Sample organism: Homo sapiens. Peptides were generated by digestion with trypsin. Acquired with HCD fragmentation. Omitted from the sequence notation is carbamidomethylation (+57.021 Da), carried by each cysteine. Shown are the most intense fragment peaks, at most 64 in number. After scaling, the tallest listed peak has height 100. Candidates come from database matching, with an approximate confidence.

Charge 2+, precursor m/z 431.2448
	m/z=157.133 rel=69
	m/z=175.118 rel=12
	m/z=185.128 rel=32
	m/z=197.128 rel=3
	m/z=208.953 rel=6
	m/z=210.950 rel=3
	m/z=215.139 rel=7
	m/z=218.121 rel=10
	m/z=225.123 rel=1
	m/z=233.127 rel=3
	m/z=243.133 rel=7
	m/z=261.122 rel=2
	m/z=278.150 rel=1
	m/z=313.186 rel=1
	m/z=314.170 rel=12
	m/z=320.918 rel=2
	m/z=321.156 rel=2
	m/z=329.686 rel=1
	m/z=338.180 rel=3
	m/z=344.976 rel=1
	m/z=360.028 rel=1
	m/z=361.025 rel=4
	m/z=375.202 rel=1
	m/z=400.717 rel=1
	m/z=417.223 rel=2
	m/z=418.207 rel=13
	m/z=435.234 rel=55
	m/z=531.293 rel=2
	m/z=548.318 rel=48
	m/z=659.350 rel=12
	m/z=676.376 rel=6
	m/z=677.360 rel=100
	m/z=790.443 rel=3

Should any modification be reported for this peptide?
Modified: yes (deamidation on Q3).

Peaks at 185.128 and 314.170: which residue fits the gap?
That is a gap of 129.042, so it matches glutamine (Q) with deamidation (residue mass 129.043).

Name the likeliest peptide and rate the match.
ALQ(+0.98)LPYR, probability 0.99

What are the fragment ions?
y1+ +R 175.118
y2+ +Y 338.180
y3+ +P 435.234
y4+ +L 548.318
y5+ +Q(+0.98) 677.360
y6+ +L 790.443
b2+ +AL 185.128
b3+ +Q(+0.98) 314.170
y2-NH3+ 321.156
y3-H2O+ 417.223
y3-NH3+ 418.207
y4-NH3+ 531.293
a2+ 157.133
internal-LQ(+0.98)-CO 215.139
internal-PY-CO 233.127
internal-LQ(+0.98) 243.133
internal-PY 261.122